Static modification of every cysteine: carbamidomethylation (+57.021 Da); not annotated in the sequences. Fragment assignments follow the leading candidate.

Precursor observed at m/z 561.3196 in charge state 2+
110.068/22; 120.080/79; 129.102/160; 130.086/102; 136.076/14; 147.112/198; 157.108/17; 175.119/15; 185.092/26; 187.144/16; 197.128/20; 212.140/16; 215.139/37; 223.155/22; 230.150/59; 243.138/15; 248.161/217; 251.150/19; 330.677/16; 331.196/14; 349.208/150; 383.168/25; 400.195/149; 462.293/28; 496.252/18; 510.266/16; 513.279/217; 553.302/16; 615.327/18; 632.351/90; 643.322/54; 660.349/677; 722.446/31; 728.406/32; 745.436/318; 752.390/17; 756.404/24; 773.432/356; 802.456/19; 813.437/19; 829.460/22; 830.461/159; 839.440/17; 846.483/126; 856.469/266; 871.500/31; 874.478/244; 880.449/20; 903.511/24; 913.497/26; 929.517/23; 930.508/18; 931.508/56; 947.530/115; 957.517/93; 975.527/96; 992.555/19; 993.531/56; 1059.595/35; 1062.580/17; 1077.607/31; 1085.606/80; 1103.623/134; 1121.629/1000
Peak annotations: 120.080 is imm F; 129.102 is y1-18; 130.086 is y1-17; 147.112 is y1; 187.144 is internal IT-28; 197.128 is internal IT-18; 215.139 is internal IT; 230.150 is y2-18; 248.161 is y2; 330.677 is b5^2; 331.196 is y3-18; 349.208 is y3; 383.168 is b3-17; 400.195 is b3; 462.293 is y4; 496.252 is b4-17; 513.279 is b4; 632.351 is a5; 643.322 is b5-17; 660.349 is b5; 722.446 is y6; 745.436 is a6; 756.404 is b6-17; 773.432 is b6; 846.483 is a7; 856.469 is b7-18; 874.478 is b7; 947.530 is a8; 957.517 is b8-18; 975.527 is b8; 1121.629 is precursor
Match: RQDIFITTK
ID confidence: 99%
Molecular formula: C50H84N14O15
Calculated monoisotopic mass: 1120.6241 Da
Precursor mass error: +0.5 ppm
Matched intensity: 82%
Bond coverage: 6 of 8
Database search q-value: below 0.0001
Order taken from the database: R1-D3

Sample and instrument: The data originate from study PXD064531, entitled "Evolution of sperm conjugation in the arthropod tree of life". Conditions of this sample: organism: Cuerna striata; material: spermatostyles (pooled from several males); extract: SDS-PAGE gel slice, in-gel tryptic digest; fraction: gel slice 4. The protease used was trypsin. Measured on Orbitrap Fusion Lumos.